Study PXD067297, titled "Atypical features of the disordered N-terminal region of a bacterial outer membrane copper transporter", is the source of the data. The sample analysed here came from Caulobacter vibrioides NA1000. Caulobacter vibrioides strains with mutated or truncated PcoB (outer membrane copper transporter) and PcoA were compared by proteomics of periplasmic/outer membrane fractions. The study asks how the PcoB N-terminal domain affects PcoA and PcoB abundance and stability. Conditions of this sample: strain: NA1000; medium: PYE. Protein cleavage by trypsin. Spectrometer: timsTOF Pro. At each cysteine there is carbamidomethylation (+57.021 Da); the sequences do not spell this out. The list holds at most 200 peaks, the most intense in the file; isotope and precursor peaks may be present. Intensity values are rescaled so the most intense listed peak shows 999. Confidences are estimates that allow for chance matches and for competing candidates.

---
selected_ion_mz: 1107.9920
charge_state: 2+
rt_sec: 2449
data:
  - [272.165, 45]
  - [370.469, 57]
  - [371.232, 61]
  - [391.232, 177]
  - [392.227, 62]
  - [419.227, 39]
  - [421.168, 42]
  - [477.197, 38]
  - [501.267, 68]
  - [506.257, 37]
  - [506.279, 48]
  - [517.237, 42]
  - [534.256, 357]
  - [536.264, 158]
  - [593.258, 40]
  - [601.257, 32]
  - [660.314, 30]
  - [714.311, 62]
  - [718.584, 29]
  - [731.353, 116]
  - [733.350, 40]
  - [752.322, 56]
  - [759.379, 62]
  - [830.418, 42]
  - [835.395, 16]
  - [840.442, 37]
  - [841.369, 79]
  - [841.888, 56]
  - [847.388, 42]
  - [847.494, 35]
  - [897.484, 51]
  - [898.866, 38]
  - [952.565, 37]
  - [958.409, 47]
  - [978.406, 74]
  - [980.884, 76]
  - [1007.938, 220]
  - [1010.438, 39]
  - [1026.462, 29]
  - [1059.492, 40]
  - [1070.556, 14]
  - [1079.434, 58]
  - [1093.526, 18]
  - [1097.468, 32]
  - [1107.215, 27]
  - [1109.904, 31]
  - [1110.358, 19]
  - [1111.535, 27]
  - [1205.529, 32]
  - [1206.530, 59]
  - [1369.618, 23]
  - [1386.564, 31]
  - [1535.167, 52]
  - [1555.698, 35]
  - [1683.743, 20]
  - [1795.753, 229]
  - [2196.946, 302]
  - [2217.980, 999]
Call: ISAFDPTDYSCQVACEVPR (confidence 99%)
Modified residues: only the fixed ones
Molecular formula: C94H143N25O33S2
Intensity explained: 31%
Organism: Caulobacter vibrioides
Order not shown by the fragments: I1-S2, P6-D8, C11-Q12, C15-R19
Explained peaks: 272.165 (b3), 391.232 (a4), 419.227 (b4), 477.197 (PTDY internal), 506.257 (a5), 534.256 (b5), 660.314 (y5), 714.311 (y6-NH3), 731.353 (y6), 830.418 (y7), 841.369 (y14++), 847.388 (b8), 898.866 (y15++), 1007.938 (y17++), 1010.438 (b9), 1097.468 (b10), 1205.529 (y10), 1555.698 (b14)